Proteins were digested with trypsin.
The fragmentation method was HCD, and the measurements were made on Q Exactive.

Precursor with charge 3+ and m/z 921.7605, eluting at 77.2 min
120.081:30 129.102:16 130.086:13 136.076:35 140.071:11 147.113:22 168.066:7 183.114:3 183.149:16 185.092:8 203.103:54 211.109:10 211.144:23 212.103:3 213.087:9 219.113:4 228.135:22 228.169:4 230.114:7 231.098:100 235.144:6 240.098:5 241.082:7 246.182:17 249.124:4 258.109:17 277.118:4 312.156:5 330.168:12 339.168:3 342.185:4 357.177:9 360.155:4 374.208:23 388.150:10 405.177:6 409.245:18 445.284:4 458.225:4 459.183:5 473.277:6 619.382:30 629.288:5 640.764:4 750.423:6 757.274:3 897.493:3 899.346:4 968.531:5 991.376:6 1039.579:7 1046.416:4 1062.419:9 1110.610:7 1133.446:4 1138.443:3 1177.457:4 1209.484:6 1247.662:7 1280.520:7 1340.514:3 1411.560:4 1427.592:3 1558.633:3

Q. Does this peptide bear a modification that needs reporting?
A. Yes. To report: carbamidomethylation on C10 and carbamidomethylation on C11.

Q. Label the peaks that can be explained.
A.
  120.081 Imm-F
  129.102 y1-H2O
  130.086 y1-NH3
  136.076 Imm-Y
  147.113 y1
  183.149 int. PL-CO
  203.103 a2
  211.144 int. PL
  213.087 b2-H2O
  219.113 int. FA
  228.135 int. VQ
  228.169 y2-H2O
  230.114 int. QE-CO
  231.098 b2
  240.098 int. QE-H2O
  246.182 y2
  249.124 int. EF-CO
  258.109 int. QE
  277.118 int. EF
  312.156 b3-H2O
  330.168 b3
  339.168 int. EVQ-H2O
  342.185 int. MPL
  357.177 int. EVQ
  374.208 int. PLY
  405.177 int. QEF
  409.245 y3
  458.225 b4
  473.277 int. PLYV
  619.382 y5
  750.423 y6
  897.493 y7
  968.531 y8
  1110.610 y10
  1247.662 y11

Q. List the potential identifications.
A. TEVQEFAYDC[Carbamidomethyl]C[Carbamidomethyl]LHAAAFMPLYVK, probability 0.99